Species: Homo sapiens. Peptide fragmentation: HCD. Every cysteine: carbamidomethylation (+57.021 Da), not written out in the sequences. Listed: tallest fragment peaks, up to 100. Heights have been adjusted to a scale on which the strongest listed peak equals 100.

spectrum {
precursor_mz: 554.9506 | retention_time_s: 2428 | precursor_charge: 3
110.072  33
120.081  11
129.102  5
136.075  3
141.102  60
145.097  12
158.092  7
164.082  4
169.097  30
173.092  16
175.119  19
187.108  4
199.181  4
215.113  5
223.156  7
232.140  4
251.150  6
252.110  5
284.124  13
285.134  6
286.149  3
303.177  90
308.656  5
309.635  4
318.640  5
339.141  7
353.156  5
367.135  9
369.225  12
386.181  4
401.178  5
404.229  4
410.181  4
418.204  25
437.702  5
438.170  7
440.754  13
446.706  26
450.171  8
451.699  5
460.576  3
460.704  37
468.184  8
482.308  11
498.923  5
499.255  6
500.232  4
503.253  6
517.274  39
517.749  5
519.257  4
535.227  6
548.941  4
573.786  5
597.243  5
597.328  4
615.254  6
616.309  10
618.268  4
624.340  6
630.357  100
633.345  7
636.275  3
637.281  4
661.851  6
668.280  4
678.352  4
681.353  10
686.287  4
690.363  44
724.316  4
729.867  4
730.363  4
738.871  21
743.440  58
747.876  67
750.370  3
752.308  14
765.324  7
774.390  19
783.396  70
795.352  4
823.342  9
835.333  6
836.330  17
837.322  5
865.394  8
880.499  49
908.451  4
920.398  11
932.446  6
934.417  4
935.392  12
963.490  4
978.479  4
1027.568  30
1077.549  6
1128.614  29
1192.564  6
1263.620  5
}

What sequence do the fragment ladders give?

Since the precursor at m/z 554.9506 has charge 3+, its neutral mass is 1661.830 Da.

y ladder, read from the C-terminal end, beginning with water plus a proton (19.018):
y1 175.119: +156.101 = R
y2 232.140: +57.021 = G
y3 303.177: +71.037 = A
y4 418.204: +115.027 = D
y5 517.274: +99.070 = V
y6 630.357: +113.083 = L/I
y7 743.440: +113.083 = L/I
y8 880.499: +137.059 = H
y9 1027.568: +147.069 = F
y10 1128.614: +101.046 = T
Whole peptide (MH+) minus the last y ion: 534.22 = an open gap

b ions, from the N-terminus, starting at a proton (1.007):
b2 169.097: +168.090 = a gap that could be A + P
b3 284.124: +115.027 = D
b(n) 535.227: +251.103 = a gap that could be H + N
b(n) 636.275: +101.048 = T
b(n) 920.398: +284.123 = a gap that could be F + H

Putting the steps together: [gap 168.090]D[gap 251.103]TFHLLVDAGR. This is not a full sequence. Mass does not tell L from I, so L stands for either.

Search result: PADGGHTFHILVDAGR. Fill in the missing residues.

Gap 168.090 -> PA (168.090)
Gap 251.103 -> GGH (251.102)
Whole peptide: calculated 1661.827 Da, measured 1661.830.

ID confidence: 99%
Ions assigned:
630.357 → y6+
303.177 → y3+
783.396 → y15++
747.876 → y14++
141.102 → a2+
743.440 → y7+
880.499 → y8+
690.363 → y13++
517.274 → y5+
460.704 → b9++
110.072 → imm. H
1027.568 → y9+
169.097 → b2+
1128.614 → y10+
418.204 → y4+
738.871 → y14-H2O++
774.390 → y15-H2O++
175.119 → y1+
284.124 → b3+
440.754 → y8++
920.398 → b9+
120.081 → imm. F
681.353 → y13-H2O++
367.135 → internal DGGH
633.345 → y11++
158.092 → y1-NH3+
765.324 → b8-H2O+
223.156 → internal HI-CO
251.150 → internal HI
535.227 → b6+
661.851 → y12++
624.340 → y11-H2O++
285.134 → internal FH
499.255 → y14+++ 13C
318.640 → b7++
451.699 → b9-H2O++
573.786 → b11++
252.110 → internal GGH
498.923 → y14+++
215.113 → y2-NH3+
401.178 → y4-NH3+
353.156 → internal GGHT
232.140 → y2+
386.181 → internal HTF
618.268 → b7-H2O+
548.941 → precursor-H2O+++
309.635 → b7-H2O++
286.149 → y3-NH3+
460.576 → y13+++
636.275 → b7+